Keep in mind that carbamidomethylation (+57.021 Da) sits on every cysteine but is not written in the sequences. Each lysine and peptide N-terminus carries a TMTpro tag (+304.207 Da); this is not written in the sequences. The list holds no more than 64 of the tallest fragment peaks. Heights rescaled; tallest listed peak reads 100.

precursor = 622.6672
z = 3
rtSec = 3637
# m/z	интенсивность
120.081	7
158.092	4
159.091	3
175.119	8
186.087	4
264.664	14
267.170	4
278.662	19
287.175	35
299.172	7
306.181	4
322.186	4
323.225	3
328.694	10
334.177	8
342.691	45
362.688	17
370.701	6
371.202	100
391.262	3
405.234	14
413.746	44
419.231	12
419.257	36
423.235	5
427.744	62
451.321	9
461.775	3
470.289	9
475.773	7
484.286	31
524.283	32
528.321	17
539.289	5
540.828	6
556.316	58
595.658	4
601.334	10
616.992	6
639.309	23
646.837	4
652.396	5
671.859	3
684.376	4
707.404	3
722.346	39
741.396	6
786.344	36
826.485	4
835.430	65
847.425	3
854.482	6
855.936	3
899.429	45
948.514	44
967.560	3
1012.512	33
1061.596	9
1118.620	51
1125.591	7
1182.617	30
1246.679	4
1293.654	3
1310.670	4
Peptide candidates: {"NHQGLLLM(ox)DTTFR": "99%"}
Formula: C75[13C]7H133N21[15N]2O24S
Calculated mass: 1864.9790 Da
Mass error: +0.4 ppm
Matched intensity: 84%
Bonds covered: 12 of 12
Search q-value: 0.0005
Ions assigned: 120.081 [Imm-F], 158.092 [y1-NH3], 175.119 [y1], 186.087 [QG internal], 278.662 [b2++], 299.172 [QGL internal], 322.186 [y2], 334.177 [b3-NH3++], 342.691 [b3++], 362.688 [b4-NH3++], 371.202 [b4++], 391.262 [a1], 419.231 [b5-NH3++], 419.257 [b1], 423.235 [y3], 427.744 [b5++], 475.773 [b6-NH3++], 484.286 [b6++], 524.283 [y4], 528.321 [a2], 539.289 [b2-NH3], 540.828 [b7++], 556.316 [b2], 601.334 [prec-CH4SO+++], 616.992 [prec-NH3+++], 639.309 [y5], 646.837 [y11-H2O++], 671.859 [b9++], 684.376 [b3], 722.346 [y6-CH4SO], 741.396 [b4], 786.344 [y6], 826.485 [a5], 835.430 [y7-CH4SO], 854.482 [b5], 899.429 [y7], 948.514 [y8-CH4SO], 967.560 [b6], 1012.512 [y8], 1061.596 [y9-CH4SO], 1118.620 [y10-CH4SO], 1125.591 [y9], 1182.617 [y10], 1246.679 [y11-CH4SO], 1293.654 [y11-NH3], 1310.670 [y11]

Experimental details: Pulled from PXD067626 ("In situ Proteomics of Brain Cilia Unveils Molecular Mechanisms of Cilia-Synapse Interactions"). The sample analysed here came from Mus musculus. Streptavidin bead enrichment of biotinylated proteins, on-bead trypsin digestion, TMTpro labelling, pooling, high-pH reversed-phase fractionation (6 or 12 fractions); nanoLC on Accucore C18 with FAIMS on Orbitrap Exploris 480 or Ascend, HCD MS2. Recorded for this sample: extract: streptavidin-enriched biotinylated proteins; fraction: fraction 9. Enzyme used for proteolysis: trypsin. Which fragmentation method? HCD.